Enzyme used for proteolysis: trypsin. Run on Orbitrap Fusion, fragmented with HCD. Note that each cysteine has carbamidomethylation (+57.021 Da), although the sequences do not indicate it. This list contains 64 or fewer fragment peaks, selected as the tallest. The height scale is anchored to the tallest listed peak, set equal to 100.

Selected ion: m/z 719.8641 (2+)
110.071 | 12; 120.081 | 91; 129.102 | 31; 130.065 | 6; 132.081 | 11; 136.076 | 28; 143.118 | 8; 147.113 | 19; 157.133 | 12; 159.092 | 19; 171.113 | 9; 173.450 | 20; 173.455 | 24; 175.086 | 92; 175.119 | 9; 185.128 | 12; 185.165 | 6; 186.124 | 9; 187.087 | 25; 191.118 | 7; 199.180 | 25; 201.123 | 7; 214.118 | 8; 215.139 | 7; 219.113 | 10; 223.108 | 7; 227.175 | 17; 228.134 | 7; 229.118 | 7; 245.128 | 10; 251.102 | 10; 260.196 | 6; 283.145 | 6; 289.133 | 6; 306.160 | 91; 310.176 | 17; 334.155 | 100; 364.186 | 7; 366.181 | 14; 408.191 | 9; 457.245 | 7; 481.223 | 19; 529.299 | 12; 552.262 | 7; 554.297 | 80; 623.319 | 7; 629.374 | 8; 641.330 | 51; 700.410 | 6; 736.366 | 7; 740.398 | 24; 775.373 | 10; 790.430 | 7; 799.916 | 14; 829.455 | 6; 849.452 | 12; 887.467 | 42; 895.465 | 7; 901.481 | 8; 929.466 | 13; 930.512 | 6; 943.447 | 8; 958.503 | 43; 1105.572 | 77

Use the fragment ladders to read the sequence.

Converting the precursor at m/z 719.8641 (2+) to neutral mass gives 1437.714 Da.

y series from the C-terminal end, starting value H2O + H+ (19.018):
y1 147.113: +128.095 = K
y2 310.176: +163.063 = Y
y3 457.245: +147.069 = F
y4 554.297: +97.052 = P
y5 641.330: +87.033 = S
y6 740.398: +99.068 = V
y7 887.467: +147.069 = F
y8 958.503: +71.036 = A
y9 1105.572: +147.069 = F
The gap from the last y ion to the whole peptide (MH+) is 333.15, which corresponds to a gap that may be F + W (this step gives no order)

b fragments, read from the N-terminus, starting with one proton (1.007):
b2 334.155: +333.148 = a gap that may be F + W (this step gives no order)
b3 481.223: +147.068 = F
b4 552.262: +71.039 = A

Result: <333.148>FAFVSPFYK, incomplete where a mass is shown.

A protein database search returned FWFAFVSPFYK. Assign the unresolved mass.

- FW: calculated 333.148, observed 333.148
Its calculated mass is 1437.712 Da, and the precursor gives 1437.714.

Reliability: almost certain
Ion assignments:
- 120.08: immonium F
- 129.10: y1-H2O+
- 136.08: immonium Y
- 147.11: y1+
- 159.09: immonium W
- 191.12: int. FA-CO
- 219.11: int. FA
- 245.13: int. PF
- 306.16: a2+
- 310.18: y2+
- 334.16: b2+
- 366.18: int. FAF
- 408.19: int. PFY
- 457.25: y3+
- 481.22: b3+
- 552.26: b4+
- 554.30: y4+
- 623.32: y5-H2O+
- 641.33: y5+
- 740.40: y6+
- 887.47: y7+
- 958.50: y8+
- 1105.57: y9+